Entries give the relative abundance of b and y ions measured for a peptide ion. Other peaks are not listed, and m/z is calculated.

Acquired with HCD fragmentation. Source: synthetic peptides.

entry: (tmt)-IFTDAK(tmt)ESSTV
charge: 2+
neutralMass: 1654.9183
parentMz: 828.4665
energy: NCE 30
(343.254 88) b1, (490.323 25) b2, (567.850 25) b6++, (591.370 12) b3,
(632.371 50) b7++, (675.887 38) b8++, (706.397 100) b4, (719.403 38) b9++,
(769.927 50) b10++, (879.498 12) y6, (950.536 75) y7, (1065.562 12) y8,
(1166.610 25) y9, (1313.679 50) y10

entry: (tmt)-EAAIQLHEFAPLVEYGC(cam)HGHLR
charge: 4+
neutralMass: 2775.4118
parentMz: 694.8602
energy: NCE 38
(175.119 29) y1, (288.203 12) y2, (310.175 14) y5++, (359.213 5) b1,
(390.190 5) y6++, (418.701 9) y7++, (425.262 10) y3, (430.250 11) b2,
(482.283 32) y4, (496.790 33) b7++, (500.233 13) y8++, (501.287 44) b3,
(561.311 67) b8++, (564.754 4) y9++, (614.288 5) y10++, (614.371 40) b4,
(619.342 23) y5, (634.845 56) b9++, (670.364 100) b10++, (718.890 16) b11++,
(719.356 23) y12++, (742.430 55) b5, (754.875 5) y13++, (775.432 16) b12++,
(779.373 10) y6, (836.394 36) y7, (855.514 43) b6, (889.488 6) b14++,
(999.458 24) y8, (1128.500 20) y9, (1227.569 9) y10, (1437.706 5) y12

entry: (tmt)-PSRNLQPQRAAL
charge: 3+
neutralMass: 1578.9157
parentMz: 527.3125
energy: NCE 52
(132.102 45) y1, (203.139 23) y2, (285.682 41) b3++, (342.703 61) b4++,
(399.245 43) b5++, (414.255 59) b2, (430.277 23) y4, (463.274 87) b6++,
(511.801 12) b7++, (558.336 16) y5, (575.830 22) b8++, (655.389 100) y6,
(684.399 9) b4, (783.447 16) y7, (797.483 13) b5, (925.542 11) b6,
(1010.574 13) y9

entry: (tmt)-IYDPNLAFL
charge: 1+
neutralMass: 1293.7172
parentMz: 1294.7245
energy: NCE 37
(279.170 1) y2, (343.254 43) b1, (506.318 20) b2, (621.345 100) b3,
(718.397 3) b4, (832.440 18) b5, (945.524 7) b6, (1016.561 3) b7

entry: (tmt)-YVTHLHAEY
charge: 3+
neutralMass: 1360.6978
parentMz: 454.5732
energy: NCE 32
(182.081 63) y1, (365.708 33) b4++, (393.234 26) b1, (422.250 17) b5++,
(490.779 78) b6++, (492.302 33) b2, (519.220 5) y4, (526.298 34) b7++,
(590.819 14) b8++, (593.350 47) b3, (632.304 4) y5, (730.409 74) b4,
(843.493 100) b5

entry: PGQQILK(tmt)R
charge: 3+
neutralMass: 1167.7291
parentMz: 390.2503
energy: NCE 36
(155.081 8) b2, (175.119 24) y1, (266.692 3) y2++, (283.140 5) b3,
(323.234 6) y3++, (379.776 7) y4++, (411.199 4) b4, (443.805 11) y5++,
(507.835 14) y6++, (532.377 2) y2, (536.345 100) y7++, (645.461 3) y3,
(758.545 3) y4, (886.604 3) y5

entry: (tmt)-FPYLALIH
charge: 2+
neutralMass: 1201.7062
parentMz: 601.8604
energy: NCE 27
(156.077 100) y1, (269.161 24) y2, (377.239 9) b1, (382.245 4) y3,
(453.282 2) y4, (637.355 2) b3, (750.439 4) b4, (821.476 13) b5,
(826.482 1) y7, (934.560 13) b6, (1047.644 7) b7

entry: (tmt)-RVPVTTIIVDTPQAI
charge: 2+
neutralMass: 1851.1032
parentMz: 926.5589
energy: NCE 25
(132.102 1) y1, (386.271 4) b1, (428.250 81) y4, (485.340 8) b2,
(529.298 38) y5, (555.366 9) b8++, (604.900 11) b9++, (644.325 3) y6,
(662.414 93) b10++, (681.461 5) b4, (712.937 44) b11++, (743.393 7) y7,
(761.464 4) b12++, (825.493 65) b13++, (856.477 5) y8, (861.012 100) b14++,
(883.556 4) b6, (996.640 7) b7, (1109.724 14) b8, (1208.793 13) b9,
(1323.820 20) b10, (1424.867 23) b11

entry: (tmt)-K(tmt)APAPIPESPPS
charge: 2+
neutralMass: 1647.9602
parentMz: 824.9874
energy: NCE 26
(203.103 14) y2, (300.155 100) y3, (387.187 13) y4, (518.850 35) b6++,
(567.376 2) b7++, (587.428 7) b1, (613.283 31) y6, (631.897 18) b8++,
(658.465 12) b2, (675.413 42) b9++, (723.940 5) b10++, (772.466 5) b11++,
(823.420 2) y8, (826.555 13) b4, (991.509 1) y10, (1036.692 44) b6,
(1262.787 9) b8, (1349.819 27) b9